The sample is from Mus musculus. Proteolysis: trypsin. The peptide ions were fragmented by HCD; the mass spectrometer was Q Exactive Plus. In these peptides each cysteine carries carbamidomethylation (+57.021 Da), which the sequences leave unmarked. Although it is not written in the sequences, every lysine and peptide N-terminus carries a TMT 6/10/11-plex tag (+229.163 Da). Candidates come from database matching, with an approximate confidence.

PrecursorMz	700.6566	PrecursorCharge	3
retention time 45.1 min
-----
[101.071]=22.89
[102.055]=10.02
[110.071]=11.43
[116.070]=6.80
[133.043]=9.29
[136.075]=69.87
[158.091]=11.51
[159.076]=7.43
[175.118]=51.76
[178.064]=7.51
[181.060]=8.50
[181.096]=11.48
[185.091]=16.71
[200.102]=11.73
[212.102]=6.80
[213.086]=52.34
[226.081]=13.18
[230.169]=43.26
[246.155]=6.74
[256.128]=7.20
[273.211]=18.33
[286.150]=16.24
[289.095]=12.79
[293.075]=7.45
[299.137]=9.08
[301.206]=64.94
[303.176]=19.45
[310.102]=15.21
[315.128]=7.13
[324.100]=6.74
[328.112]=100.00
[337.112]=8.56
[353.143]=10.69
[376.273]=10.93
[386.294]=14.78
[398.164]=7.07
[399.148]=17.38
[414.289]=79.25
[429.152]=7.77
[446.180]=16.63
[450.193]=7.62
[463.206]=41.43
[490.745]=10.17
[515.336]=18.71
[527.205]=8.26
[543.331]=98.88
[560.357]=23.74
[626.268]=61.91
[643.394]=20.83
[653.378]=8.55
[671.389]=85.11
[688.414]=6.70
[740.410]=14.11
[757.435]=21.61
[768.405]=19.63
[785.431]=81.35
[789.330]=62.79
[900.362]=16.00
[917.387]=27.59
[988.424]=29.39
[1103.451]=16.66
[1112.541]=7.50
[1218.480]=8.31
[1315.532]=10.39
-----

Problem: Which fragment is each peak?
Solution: int. PDD at 328.11; b3 at 543.33; b4 at 671.39; b5 at 785.43; b2 at 414.29; Y immonium at 136.08; b1 at 301.21; y5 at 789.33; y4 at 626.27; int. PD at 213.09; y1 at 175.12; intact tag at 230.17; y3 at 463.21; y7 at 988.42; y6 at 917.39; Q immonium at 101.07; a5 at 757.44; a4 at 643.39; b5-NH3 at 768.41; y2 at 303.18; a3 at 515.34; a1 at 273.21; int. PDDA at 399.15; int. PD-CO at 185.09; y8 at 1103.45; y3-NH3 at 446.18; y2-NH3 at 286.15; y6-NH3 at 900.36; a2 at 386.29; int. CQ at 289.10; int. AQ at 200.10; y1-NH3 at 158.09; y10 at 1315.53; E immonium at 102.06; C(cam) immonium at 133.04; b4-H2O at 653.38; y9 at 1218.48; int. PDDAQ at 527.21; b8 at 1112.54; int. DAQ at 315.13; int. NP at 212.10; int. YC at 324.10

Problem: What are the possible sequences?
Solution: ALEQNPDDAQYYCQR [0.99]

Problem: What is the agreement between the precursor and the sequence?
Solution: Computed m/z 700.6600, giving -4.8 ppm error.